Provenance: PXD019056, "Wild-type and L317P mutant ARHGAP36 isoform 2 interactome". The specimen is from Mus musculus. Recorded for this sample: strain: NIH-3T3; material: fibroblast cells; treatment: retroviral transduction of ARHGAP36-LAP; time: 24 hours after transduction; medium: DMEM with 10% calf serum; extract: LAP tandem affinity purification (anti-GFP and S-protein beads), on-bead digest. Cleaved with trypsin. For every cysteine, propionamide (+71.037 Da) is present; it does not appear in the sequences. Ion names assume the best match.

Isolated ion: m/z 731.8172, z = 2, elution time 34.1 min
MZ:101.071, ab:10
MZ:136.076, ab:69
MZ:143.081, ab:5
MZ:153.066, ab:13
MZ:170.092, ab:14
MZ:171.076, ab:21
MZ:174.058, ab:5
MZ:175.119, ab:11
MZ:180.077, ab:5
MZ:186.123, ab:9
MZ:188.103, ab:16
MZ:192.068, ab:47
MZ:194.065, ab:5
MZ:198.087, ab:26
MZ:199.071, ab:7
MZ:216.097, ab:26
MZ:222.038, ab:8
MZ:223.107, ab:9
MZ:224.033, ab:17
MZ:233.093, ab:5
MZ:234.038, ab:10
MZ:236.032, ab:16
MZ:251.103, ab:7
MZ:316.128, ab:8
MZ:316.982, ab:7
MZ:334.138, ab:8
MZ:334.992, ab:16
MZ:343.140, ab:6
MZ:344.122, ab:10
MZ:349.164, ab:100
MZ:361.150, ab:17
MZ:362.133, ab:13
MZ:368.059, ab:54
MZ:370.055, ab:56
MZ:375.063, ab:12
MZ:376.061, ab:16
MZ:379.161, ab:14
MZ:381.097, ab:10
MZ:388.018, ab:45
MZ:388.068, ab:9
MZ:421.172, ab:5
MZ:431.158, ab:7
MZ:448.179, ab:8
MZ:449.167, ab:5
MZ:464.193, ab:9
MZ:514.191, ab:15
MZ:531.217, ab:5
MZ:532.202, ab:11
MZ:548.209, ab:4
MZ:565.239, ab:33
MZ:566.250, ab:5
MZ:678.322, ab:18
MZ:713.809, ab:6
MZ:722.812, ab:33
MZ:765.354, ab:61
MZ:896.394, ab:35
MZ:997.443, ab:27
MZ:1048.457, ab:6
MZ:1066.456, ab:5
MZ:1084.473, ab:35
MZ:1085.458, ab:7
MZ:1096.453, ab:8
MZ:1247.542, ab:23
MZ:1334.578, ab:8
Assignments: {"y1": 175.119, "y2": 349.164, "y3": 464.193, "y4": 565.239, "y5": 678.322, "y6": 765.354, "y7": 896.394, "y8": 997.443, "y9": 1084.473, "y10": 1247.542, "y11": 1334.578, "b2": 216.097, "b3": 379.161, "y4-NH3": 548.209, "y9-H2O": 1066.456, "b2-H2O": 198.087, "b2-NH3": 199.071, "b3-H2O": 361.150, "b3-NH3": 362.133, "b4-H2O": 448.179, "b4-NH3": 449.167, "b10-H2O": 1096.453, "a1": 101.071, "a2": 188.103, "precursor-H2O++": 722.812, "int SY-CO": 223.107, "int TM": 233.093, "int SY": 251.103, "immonium Y": 136.076}
Likeliest peptide: QSYSTMSITDCR
Assignment confidence: 99%
Calculated mass: 1461.6228 Da
Cleavages seen: 11 of 11
Specificity: one end was not made by the enzyme
Residues the ladder does not order: none